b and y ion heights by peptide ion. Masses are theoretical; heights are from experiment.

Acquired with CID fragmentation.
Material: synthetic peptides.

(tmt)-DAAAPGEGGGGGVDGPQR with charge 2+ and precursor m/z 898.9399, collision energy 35
> 457.252		100 (y4)
> 1340.628		95 (b14)
> 1239.571		67 (y14)
> 558.308		51 (b4)
> 487.271		39 (b3)
> 956.454		23 (y11)
> 841.425		22 (b7)
> 345.197		17 (b1)
> 416.234		15 (b2)
> 1310.608		14 (y15)
> 1452.683		14 (y17)
> 842.411		7 (y9)
> 1142.518		5 (y13)
> 1225.601		5 (b13)
> 1381.646		5 (y16)
> 572.279		3 (y5)
> 620.289		3 (y14^2)
> 712.383		3 (b6)
> 785.390		3 (y8)
> 955.468		3 (b9)
> 655.361		2 (b5)
> 728.369		2 (y7)
> 1012.490		2 (b10)
> 1069.511		2 (b11)
> 1085.497		2 (y12)
> 1126.533		2 (b12)
> 1397.649		2 (b15)
> 1622.761		2 (b17)
> 400.230		1 (y3)
> 421.709		1 (y9^2)
> 655.808		1 (y15^2)

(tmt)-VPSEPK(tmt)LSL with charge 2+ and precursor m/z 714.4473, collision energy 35
> 1099.656		100 (y8)
> 329.239		38 (b1)
> 786.529		27 (y5)
> 648.900		16 (b8^2)
> 605.384		13 (b7^2)
> 642.366		13 (b4)
> 550.332		8 (y8^2)
> 548.842		5 (b6^2)
> 915.571		2 (y6)
> 1002.603		2 (y7)

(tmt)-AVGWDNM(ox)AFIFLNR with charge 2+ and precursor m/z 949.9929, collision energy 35
> 758.403		100 (b5)
> 1141.582		33 (y9)
> 400.276		17 (b2)
> 549.314		17 (y4)

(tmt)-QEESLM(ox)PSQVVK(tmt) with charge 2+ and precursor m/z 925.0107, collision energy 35
> 886.556		100 (y6)
> 963.465		57 (b6)
> 376.276		39 (y1)
> 816.430		37 (b5)
> 616.314		22 (b3)
> 1473.746		22 (b11)
> 1233.707		21 (y9)
> 475.344		16 (y2)
> 1033.591		15 (y7)
> 487.271		14 (b2)
> 574.413		13 (y3)
> 703.346		12 (b4)
> 617.357		11 (y9^2)
> 1362.750		10 (y10)
> 1374.677		10 (b10)
> 1491.793		9 (y11)
> 1275.609		8 (b9)
> 358.229		7 (b1)
> 702.471		6 (y4)
> 1146.675		6 (y8)
> 789.503		5 (y5)
> 1147.550		4 (b8)
> 1060.518		2 (b7)

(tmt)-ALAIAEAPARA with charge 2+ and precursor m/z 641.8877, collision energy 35
> 485.283		100 (y5)
> 798.447		79 (y8)
> 869.484		47 (y9)
> 414.246		34 (y4)
> 597.364		27 (b10^2)
> 598.413		27 (b4)
> 669.450		21 (b5)
> 685.363		20 (y7)
> 982.568		18 (y10)
> 301.207		17 (b1)
> 614.326		8 (y6)
> 1037.619		2 (b9)
> 343.185		1 (y7^2)

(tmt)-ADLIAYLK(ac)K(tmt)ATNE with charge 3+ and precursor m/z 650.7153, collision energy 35
> 758.979		100 (b9^2)
> 845.021		43 (b11^2)
> 794.497		39 (b10^2)
> 580.350		16 (b8^2)
> 713.440		12 (b5)
> 529.318		11 (b3)
> 434.188		10 (y4)
> 791.446		9 (y5)
> 876.503		9 (b6)
> 619.353		6 (y8^2)
> 262.103		5 (y2)
> 416.234		4 (b2)
> 537.821		4 (y7^2)
> 363.151		3 (y3)
> 642.402		3 (b4)
> 961.552		3 (y6)
> 989.587		3 (b7)
> 481.279		2 (y6^2)
> 902.043		1 (b12^2)

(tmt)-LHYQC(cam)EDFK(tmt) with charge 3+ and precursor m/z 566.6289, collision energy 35
> 588.271		100 (b7^2)
> 523.344		70 (y2)
> 638.371		68 (y3)
> 480.313		64 (b2)
> 386.221		54 (b4^2)
> 530.758		45 (b6^2)
> 376.276		44 (y1)
> 643.377		38 (b3)
> 771.435		38 (b4)
> 927.444		38 (y5)
> 466.237		36 (b5^2)
> 767.414		35 (y4)
> 464.226		15 (y5^2)
> 661.805		15 (b8^2)
> 609.787		11 (y7^2)
> 343.254		8 (b1)
> 528.255		6 (y6^2)
> 322.192		5 (b3^2)
> 262.176		3 (y2^2)
> 678.316		2 (y8^2)
> 931.466		2 (b5)
> 240.660		1 (b2^2)
> 1055.503		1 (y6)

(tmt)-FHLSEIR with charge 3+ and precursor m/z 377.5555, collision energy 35
> 514.298		100 (b2)
> 504.278		90 (y4)
> 288.203		41 (y2)
> 257.652		37 (b2^2)
> 357.710		23 (b4^2)
> 309.184		20 (y5^2)
> 417.246		20 (y3)
> 422.232		18 (b5^2)
> 617.362		18 (y5)
> 314.194		17 (b3^2)
> 175.119		4 (y1)
> 478.774		2 (b6^2)
> 627.382		2 (b3)

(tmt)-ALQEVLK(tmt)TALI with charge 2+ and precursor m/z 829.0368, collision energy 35
> 706.948		100 (b9^2)
> 763.490		94 (b10^2)
> 671.393		55 (b4)
> 620.905		40 (b7^2)
> 770.461		13 (b5)
> 774.529		12 (y5)
> 887.613		11 (y6)
> 883.545		10 (b6)
> 986.681		9 (y7)
> 414.291		8 (b2)
> 1243.782		8 (y9)
> 542.350		7 (b3)
> 1115.724		7 (y8)
> 301.207		6 (b1)
> 1356.866		6 (y10)
> 1240.803		2 (b7)